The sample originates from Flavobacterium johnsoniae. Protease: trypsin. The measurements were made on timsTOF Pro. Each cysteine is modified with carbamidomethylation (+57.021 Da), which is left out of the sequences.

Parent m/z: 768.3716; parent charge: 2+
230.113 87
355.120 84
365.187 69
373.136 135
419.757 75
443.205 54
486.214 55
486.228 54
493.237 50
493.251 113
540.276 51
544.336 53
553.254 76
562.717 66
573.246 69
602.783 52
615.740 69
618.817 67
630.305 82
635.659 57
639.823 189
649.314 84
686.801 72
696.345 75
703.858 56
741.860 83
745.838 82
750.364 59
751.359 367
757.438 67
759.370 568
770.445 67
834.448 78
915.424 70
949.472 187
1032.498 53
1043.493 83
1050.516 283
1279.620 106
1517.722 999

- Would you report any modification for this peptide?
  No, none.

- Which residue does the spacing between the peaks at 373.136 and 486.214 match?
  Peak-to-peak difference 113.078; matches leucine or isoleucine (L/I), residue mass 113.084.

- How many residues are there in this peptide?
  Length: 13 residues.

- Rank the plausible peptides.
  1) EQDLTDNKVQSMK, probability 0.99

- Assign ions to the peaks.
  230.113 -> a2, 355.120 -> b3-H2O, 365.187 -> y3, 373.136 -> b3, 486.214 -> b4, 493.251 -> y4, 639.823 -> y11²⁺, 686.801 -> b12-NH3²⁺, 703.858 -> y12²⁺, 759.370 -> p-H2O²⁺, 834.448 -> y7, 949.472 -> y8, 1032.498 -> y9-H2O, 1043.493 -> b9, 1050.516 -> y9

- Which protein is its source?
  Outer membrane receptor proteins, mostly Fe transport (SAMN05444388_10813, A0A1M5R4S5), residues 332 to 344.

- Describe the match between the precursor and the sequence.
  The calculated value is m/z 768.3721, and the resulting error is -0.7 ppm.